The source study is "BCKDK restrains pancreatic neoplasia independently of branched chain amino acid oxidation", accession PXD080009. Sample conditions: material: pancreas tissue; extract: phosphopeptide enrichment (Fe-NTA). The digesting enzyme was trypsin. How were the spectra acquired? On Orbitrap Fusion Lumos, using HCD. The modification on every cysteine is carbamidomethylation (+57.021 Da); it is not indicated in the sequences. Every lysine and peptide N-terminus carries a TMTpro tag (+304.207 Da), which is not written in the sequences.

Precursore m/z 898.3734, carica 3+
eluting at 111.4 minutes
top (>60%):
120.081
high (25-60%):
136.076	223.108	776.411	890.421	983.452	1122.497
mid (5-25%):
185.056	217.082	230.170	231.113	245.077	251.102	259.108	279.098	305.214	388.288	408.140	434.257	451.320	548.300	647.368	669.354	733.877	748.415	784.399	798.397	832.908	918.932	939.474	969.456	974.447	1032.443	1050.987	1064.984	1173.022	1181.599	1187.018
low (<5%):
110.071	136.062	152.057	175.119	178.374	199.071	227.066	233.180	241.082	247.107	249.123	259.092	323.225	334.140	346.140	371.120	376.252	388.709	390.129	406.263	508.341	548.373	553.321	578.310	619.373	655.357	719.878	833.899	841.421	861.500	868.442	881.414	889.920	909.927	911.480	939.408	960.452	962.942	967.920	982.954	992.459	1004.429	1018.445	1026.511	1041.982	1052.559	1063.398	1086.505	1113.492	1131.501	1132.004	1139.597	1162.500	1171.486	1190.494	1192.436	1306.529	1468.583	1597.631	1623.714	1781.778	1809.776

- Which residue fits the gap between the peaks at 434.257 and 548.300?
  A gap of 114.043 fits asparagine (N), residue mass 114.043.

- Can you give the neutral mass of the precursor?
  In daltons, 2692.098, from (m/z − 1.00728) × 3.

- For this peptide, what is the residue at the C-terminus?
  That is glycine (G).

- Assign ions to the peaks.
  y2 = 223.11, b1 = 434.26, b2 = 548.30, b3 = 647.37, b4 = 776.41, b5 = 939.47, b6 = 1052.56, b7 = 1181.60, b8++ = 669.35, b9++ = 733.88, b10++ = 798.40, b12++ = 939.41, b13++ = 967.92, b14++ = 1032.44, b16++ = 1171.49, y3-H2O = 334.14, b11-H3PO4++ = 832.91, b12-H3PO4++ = 890.42, b13-H3PO4++ = 918.93, b14-H3PO4++ = 983.45, b15-H3PO4++ = 1064.98, b16-H3PO4++ = 1122.50, b17-H3PO4++ = 1187.02, a1 = 406.26, a3 = 619.37, a4 = 748.42, a5 = 911.48, internal DE-CO = 217.08, internal DE-H2O = 227.07, internal EE-H2O = 241.08, internal DE = 245.08, internal YD-CO = 251.10, internal EE = 259.09, internal YD = 279.10, internal EYD-H2O = 390.13, internal EYD = 408.14, imm F = 120.08, imm Y = 136.08, tag ion = 305.21

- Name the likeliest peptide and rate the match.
  ENVEYIEREES[Phospho]DGEYDEFG
Estimated confidence: confident, 99%
Alternative assignments: nothing close

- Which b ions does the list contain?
  b1, b2, b3, b4, b5, b6, b7, b8, b9, b10, b12, b13, b14 and b16.